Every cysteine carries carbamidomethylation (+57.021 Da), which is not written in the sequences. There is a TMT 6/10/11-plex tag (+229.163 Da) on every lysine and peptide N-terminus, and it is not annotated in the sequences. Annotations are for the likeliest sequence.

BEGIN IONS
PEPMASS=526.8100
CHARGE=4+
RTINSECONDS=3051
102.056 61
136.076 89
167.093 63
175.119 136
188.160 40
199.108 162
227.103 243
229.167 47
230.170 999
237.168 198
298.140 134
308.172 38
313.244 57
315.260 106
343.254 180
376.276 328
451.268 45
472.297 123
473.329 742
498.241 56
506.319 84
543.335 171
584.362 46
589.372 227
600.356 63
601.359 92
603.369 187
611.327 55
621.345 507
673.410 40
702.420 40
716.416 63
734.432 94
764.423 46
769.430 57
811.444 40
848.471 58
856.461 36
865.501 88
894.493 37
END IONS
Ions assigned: 376.276 y1, 473.329 y2, 237.168 y2²⁺, 673.410 y4, 343.254 b1, 506.319 b2, 621.345 b3, 734.432 b4, 848.471 b5, 603.369 b6²⁺, 716.416 b8²⁺, 584.362 y3-H2O, 315.260 a1, 199.108 internal-PE-CO, 227.103 internal-PE, 298.140 internal-PEA, 102.056 imm E, 136.076 imm Y, 230.170 cleaved tag
Likeliest peptide: IYDLNKPEAEPK
ID confidence: high
Mods: only the fixed ones; Formula: C88[13C]12H161N18[15N]3O27; Calculated mass: 2103.2184 Da; Precursor error: -3.6 ppm; Matched intensity: 74%; Bonds covered: 9 of 11; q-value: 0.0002; Source protein: Serine-threonine kinase receptor-associated protein (Strap, Q9Z1Z2); Residues: 126-137; Taxon: Mus musculus; Measured neutral mass: 2103.211 Da

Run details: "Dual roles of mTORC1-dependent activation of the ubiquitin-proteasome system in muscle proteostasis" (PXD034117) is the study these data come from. Organism: Mus musculus. Sample details: material: skeletal muscle. The protease here was trypsin. Tandem mass spectra were obtained on Q Exactive HF.